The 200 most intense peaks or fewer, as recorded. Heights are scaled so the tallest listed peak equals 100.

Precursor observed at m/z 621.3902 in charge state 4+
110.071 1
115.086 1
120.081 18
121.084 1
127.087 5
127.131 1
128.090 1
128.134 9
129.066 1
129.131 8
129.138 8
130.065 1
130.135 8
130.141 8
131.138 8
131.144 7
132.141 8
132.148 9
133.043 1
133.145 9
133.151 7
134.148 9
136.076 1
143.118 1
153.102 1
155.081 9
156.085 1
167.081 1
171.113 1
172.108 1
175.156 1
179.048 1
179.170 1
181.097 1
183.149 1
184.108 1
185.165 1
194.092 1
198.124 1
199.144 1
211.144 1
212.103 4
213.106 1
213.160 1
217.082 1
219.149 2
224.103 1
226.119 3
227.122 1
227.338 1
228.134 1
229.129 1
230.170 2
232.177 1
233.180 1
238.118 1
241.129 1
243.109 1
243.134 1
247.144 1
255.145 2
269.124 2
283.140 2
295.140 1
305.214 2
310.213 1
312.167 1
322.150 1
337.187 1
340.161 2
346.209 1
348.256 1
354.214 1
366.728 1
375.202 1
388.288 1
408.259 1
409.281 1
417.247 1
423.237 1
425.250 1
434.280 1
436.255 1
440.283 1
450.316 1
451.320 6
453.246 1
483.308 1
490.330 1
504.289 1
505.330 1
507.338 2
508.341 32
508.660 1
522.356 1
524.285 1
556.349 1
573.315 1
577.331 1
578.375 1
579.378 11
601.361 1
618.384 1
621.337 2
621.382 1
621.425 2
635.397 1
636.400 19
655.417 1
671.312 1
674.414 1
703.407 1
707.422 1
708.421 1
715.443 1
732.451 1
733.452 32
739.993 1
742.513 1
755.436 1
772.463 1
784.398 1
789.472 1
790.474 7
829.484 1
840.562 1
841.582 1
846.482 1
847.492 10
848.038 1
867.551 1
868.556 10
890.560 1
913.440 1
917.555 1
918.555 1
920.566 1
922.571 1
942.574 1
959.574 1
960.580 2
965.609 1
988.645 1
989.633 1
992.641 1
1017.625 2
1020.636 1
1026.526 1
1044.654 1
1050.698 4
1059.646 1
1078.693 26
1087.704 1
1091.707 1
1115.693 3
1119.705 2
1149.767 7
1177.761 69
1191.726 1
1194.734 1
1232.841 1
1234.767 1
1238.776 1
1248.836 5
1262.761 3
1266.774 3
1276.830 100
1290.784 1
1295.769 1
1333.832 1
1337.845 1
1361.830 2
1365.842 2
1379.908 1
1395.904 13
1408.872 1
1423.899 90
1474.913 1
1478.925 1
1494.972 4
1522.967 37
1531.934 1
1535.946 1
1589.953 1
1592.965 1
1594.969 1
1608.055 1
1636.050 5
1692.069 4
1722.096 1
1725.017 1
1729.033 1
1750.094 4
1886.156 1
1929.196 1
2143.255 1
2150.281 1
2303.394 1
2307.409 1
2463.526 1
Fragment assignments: 451.320 y1, 508.341 y2, 579.378 y3, 636.400 y4, 733.452 y5, 790.474 y6, 847.492 y7, 960.580 y8, 1059.646 y9, 436.255 b1, 868.556 b2, 965.609 b3, 483.308 b3++, 1078.693 b4, 1177.761 b5, 1276.830 b6, 1423.899 b7, 1522.967 b8, 1636.050 b9, 1750.094 b11, 490.330 y2-H2O, 1886.156 b13-H2O, 408.259 a1, 840.562 a2, 1050.698 a4, 1149.767 a5, 1248.836 a6, 1395.904 a7, 1494.972 a8, 1608.055 a9, 1722.096 a11, 127.087 int. GP-CO, 129.066 int. GA, 143.118 int. LG-CO, 155.081 int. GP, 171.113 int. LG, 183.149 int. PL-CO, 185.165 int. LV-CO, 199.144 int. VV, 211.144 int. PL, 212.103 int. GGP, 213.160 int. LV, 219.149 int. VF-CO, 226.119 int. PGA, 228.134 int. LGG, 247.144 int. VF, 269.124 int. GGPG, 283.140 int. GPGA, 310.213 int. PLV, 409.281 int. PLVV, 417.247 int. FVLG, 556.349 int. PLVVF, 655.417 int. PLVVFV, 742.513 int. K(+304.21)PLV, 120.081 imm. F, 305.214 intact tag, 127.131 reporter, 128.134 reporter, 129.131 reporter, 129.138 reporter, 130.135 reporter, 130.141 reporter, 131.138 reporter, 131.144 reporter, 132.141 reporter, 132.148 reporter, 133.145 reporter, 133.151 reporter, 134.148 reporter, 121.084 imm. F isotope, 128.090 int. GP-CO isotope, 156.085 int. GP isotope, 213.106 int. GGP isotope, 227.122 int. PGA isotope
Assignment: (+304.21)-MK(+304.21)PLVVFVLGGPGAGK(+304.21), probability 99%
Modifications: a TMTpro tag on the N-terminus, a TMTpro tag on K2 and a TMTpro tag on K16
Formula: C98[13C]21H199N21[15N]6O26S
Monoisotopic mass: 2481.5327 Da
Mass error: -0.4 ppm
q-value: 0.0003
Protein: UMP-CMP kinase (Cmpk1, Q4KM73)
Organism: Rattus norvegicus
Observed mass: 2481.532 Da
Stretches of unproven order: none

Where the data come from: Species of origin: Rattus norvegicus. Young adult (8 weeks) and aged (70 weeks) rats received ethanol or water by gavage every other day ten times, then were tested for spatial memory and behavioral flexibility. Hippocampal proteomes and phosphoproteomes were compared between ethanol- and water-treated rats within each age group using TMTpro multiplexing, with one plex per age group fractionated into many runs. Experimental condition: material: hippocampus; time: aged (70 weeks old at start); tmt mix: ethanol gavage and water gavage rats; fraction: 15. Proteolysis: trypsin. What were the spectra measured on? Q Exactive HF.